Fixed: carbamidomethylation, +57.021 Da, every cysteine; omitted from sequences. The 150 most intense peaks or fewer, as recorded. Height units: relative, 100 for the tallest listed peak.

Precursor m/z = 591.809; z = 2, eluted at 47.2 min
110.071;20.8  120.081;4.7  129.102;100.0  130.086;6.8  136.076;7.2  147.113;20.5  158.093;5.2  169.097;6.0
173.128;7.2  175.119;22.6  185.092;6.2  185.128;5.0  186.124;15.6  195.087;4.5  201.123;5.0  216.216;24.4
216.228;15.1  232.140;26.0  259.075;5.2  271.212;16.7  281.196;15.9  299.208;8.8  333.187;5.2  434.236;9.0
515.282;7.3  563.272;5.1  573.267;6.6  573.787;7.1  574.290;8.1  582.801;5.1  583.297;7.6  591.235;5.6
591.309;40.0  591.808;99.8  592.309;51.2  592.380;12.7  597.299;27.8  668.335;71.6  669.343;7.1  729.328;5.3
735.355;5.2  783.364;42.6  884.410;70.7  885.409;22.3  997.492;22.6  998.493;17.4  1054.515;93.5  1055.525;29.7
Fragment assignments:
| m/z | ion |
|---|---|
| 175.119 | y1 |
| 232.140 | y2 |
| 333.187 | y3 |
| 434.236 | y4 |
| 597.299 | y5 |
| 668.335 | y6 |
| 783.364 | y7 |
| 884.410 | y8 |
| 997.492 | y9 |
| 1054.515 | y10 |
| 186.124 | b2 |
| 299.208 | b3 |
| 515.282 | b5 |
| 158.093 | y1-NH3 |
| 169.097 | b2-NH3 |
| 281.196 | b3-H2O |
| 271.212 | a3 |
| 582.801 | precursor-H2O++ |
| 583.297 | precursor-NH3++ |
| 591.808 | precursor++ |
| 136.076 | immonium Y |
| 592.309 | precursor++ iso1 |
| 669.343 | y6 iso1 |
| 885.409 | y8 iso1 |
| 998.493 | y9 iso1 |
| 1055.525 | y10 iso1 |
Likeliest peptide: KGITDAYTTGR
Chance of being right: 0.99
Modified residues: none
Formula: C50H83N15O18
Share of listed intensity explained: 69%
Bonds covered: 10 of 10
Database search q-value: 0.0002
Measured neutral mass: 1181.603 Da
Stretches of unproven order: none

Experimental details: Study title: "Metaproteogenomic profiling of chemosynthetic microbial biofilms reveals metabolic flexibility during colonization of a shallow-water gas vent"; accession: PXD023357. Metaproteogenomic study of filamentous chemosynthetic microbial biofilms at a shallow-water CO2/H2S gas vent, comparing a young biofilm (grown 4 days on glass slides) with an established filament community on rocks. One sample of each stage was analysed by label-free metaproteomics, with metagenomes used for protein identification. Conditions of this sample: organism: microbial mat metagenome (Epsilon- and Gammaproteobacteria); material: filamentous microbial biofilm; setting: shallow-water marine gas vent, about 3 m depth; extract: total protein, Laemmli buffer and urea, in-gel trypsin digest; method: label-free nanoLC-MS/MS, C18, Q Exactive HF, data-dependent acquisition. Proteolytic enzyme: trypsin.